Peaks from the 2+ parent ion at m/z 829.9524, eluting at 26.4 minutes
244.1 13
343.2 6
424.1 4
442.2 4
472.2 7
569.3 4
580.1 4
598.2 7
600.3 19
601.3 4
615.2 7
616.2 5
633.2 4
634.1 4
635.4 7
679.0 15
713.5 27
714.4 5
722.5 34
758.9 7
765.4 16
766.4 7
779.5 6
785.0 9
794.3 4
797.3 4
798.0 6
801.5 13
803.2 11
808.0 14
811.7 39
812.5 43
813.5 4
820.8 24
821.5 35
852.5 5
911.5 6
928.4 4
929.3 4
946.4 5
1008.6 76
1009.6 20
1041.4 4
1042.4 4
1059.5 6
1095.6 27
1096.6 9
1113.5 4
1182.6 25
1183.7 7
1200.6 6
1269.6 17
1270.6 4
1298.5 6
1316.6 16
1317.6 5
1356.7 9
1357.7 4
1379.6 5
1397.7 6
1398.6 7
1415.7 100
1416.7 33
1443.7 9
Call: TNSSSSSPVVLKEVPK, probability 99%
PTMs: none; Calculated mass: 1657.8887 Da; Precursor error: +1.0 ppm; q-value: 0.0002; Order not shown by the fragments: P15-K16
Assigned peaks:
mz,ion
244.1,y2
343.2,y3
472.2,y4
600.3,y5
601.3,y5 isotope
633.2,b7-18
635.4,y12^2+
679.0,y13^2+
713.5,y6
714.4,y6 isotope
722.5,y14^2+
779.5,y15^2+
812.5,y7
813.5,y7 isotope
820.8,parent-18^2+
911.5,y8
928.4,b10-18
946.4,b10
1008.6,y9
1009.6,y9 isotope
1041.4,b11-18
1059.5,b11
1095.6,y10
1096.6,y10 isotope
1182.6,y11
1183.7,y11 isotope
1269.6,y12
1270.6,y12 isotope
1298.5,b13-18
1316.6,b13
1317.6,b13 isotope
1356.7,y13
1357.7,y13 isotope
1397.7,b14-18
1398.6,b14-17
1415.7,b14
1416.7,b14 isotope
1443.7,y14

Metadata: Recorded for this sample: run type: standard; material: synthetic tryptic peptide pool. Note that the data were acquired on Orbitrap Fusion ETD with CID fragmentation. Low-resolution MS/MS; allow 0.5 m/z on fragment masses. The sample consists of synthetic peptides.